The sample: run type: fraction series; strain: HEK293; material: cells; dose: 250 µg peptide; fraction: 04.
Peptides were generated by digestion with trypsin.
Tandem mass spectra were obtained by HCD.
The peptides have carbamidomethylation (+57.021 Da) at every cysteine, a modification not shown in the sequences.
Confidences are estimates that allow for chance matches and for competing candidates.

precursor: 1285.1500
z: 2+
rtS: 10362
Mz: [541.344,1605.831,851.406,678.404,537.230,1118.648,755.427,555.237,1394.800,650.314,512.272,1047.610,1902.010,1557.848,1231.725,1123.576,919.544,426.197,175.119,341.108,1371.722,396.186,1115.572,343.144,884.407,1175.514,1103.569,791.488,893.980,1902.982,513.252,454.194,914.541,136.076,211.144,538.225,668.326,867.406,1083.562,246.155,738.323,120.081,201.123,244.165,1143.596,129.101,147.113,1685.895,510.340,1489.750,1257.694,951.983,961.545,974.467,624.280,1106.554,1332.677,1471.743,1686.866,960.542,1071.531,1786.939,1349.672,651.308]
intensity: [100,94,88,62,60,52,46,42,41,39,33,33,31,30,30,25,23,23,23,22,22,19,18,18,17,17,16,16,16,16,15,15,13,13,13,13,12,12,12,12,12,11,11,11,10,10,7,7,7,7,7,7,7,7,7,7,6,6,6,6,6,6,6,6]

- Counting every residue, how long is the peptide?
  Residues: 22.

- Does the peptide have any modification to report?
  Yes. Modification list: cyclisation to pyroglutamate on the N-terminus.

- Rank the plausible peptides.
  1) (pyro)-QDNLTIDTQYYLAQQIHPVVAR - very high, 99%

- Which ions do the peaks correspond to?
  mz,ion
541.344,y5
678.404,y6
537.230,b5-H2O
1118.648,y10
555.237,b5
1394.800,y12
650.314,b6-H2O
1047.610,y9
1902.010,y16
1557.848,y13
1231.725,y11
919.544,y8
426.197,a4
175.119,y1
341.108,b3
884.407,b8
1175.514,b10
791.488,y7
893.980,y15^2+
454.194,b4
136.076,imm Y
668.326,b6
246.155,y2
1685.895,y14
1786.939,y15
651.308,b6-NH3

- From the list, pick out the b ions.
  b3, b4, b5, b6, b8 and b10.

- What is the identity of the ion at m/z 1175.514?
  m/z: 1175.514 | Ion: b10 | Description: the first 10 residues (QDNLTIDTQY), charge 1+

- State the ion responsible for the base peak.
  m/z 541.344, ion y5, the last 5 residues (PVVAR), charge 1+.

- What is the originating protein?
  DNA polymerase alpha catalytic subunit (POLA1, P09884), residues 1201 to 1222.